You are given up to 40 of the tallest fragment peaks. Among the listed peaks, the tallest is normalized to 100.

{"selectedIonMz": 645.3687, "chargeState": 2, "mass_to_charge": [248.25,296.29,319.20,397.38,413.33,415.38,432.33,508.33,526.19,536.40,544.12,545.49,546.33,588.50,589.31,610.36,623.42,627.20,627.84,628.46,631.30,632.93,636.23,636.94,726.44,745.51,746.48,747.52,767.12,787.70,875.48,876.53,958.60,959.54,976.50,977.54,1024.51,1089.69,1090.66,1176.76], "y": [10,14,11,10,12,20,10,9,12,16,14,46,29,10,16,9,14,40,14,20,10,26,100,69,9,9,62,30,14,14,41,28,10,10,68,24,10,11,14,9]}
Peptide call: LSITETVNLATK (0.99)
Theoretical neutral mass: 1288.7238 Da | Error: -0.8 ppm | Share of listed intensity explained: 65% | Bonds covered: 9 of 11 | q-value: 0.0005
Peak identities: 248.25: y2 +TK, 319.20: y3 +A, 432.33: y4 +L, 546.33: y5 +N, 746.48: y7 +TV, 875.48: y8 +E, 976.50: y9 +T, 1089.69: y10 +I, 545.49: y10++, 1176.76: y11 +S, 589.31: y11++, 415.38: b4, 958.60: y9-H2O, 959.54: y9-NH3, 296.29: b3-H2O, 397.38: b4-H2O, 526.19: b5-H2O, 726.44: b7-H2O, 1024.51: b10-H2O, 636.23: parent-H2O++, 747.52: y7 M+1, 876.53: y8 M+1, 977.54: y9 M+1

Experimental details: Species in the dataset: Bathymodiolus thermophilus and Bathymodiolus azoricus. Conditions of this sample: material: gill tissue. Proteolytic enzyme: trypsin. Fragment masses are of low resolution, good to about 0.5 m/z.